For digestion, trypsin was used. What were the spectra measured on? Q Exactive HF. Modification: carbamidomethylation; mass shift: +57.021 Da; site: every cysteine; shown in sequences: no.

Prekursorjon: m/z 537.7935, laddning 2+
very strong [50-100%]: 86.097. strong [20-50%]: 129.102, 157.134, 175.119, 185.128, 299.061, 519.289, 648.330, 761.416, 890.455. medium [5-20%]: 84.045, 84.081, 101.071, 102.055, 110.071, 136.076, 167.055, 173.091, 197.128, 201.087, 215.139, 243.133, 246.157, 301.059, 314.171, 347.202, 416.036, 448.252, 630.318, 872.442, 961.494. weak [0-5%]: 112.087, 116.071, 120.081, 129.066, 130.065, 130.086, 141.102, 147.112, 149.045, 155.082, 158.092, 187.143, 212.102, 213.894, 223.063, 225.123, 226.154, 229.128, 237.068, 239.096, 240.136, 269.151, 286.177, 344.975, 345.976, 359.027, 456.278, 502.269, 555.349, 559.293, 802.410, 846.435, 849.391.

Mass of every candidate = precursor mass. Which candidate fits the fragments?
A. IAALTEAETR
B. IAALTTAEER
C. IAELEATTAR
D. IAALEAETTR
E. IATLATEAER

IAELEATTAR, candidate C.

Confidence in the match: very high
Matched peaks: 175.119 (y(1)); 246.157 (y(2)); 347.202 (y(3)); 448.252 (y(4)); 519.289 (y(5)); 648.330 (y(6)); 761.416 (y(7)); 890.455 (y(8)); 961.494 (y(9)); 185.128 (b(2)); 314.171 (b(3)); 158.092 (y(1)-NH3); 229.128 (y(2)-NH3); 630.318 (y(6)-H2O); 872.442 (y(8)-H2O); 157.134 (a(2)); 286.177 (a(3)); 155.082 (int. AT-H2O); 173.091 (int. AT); 201.087 (int. AE); 215.139 (int. EL-CO); 225.123 (int. EL-H2O); 243.133 (int. EL); 84.045 (immonium E-H2O); 86.097 (immonium L/I); 102.055 (immonium E); 112.087 (immonium R-NH3)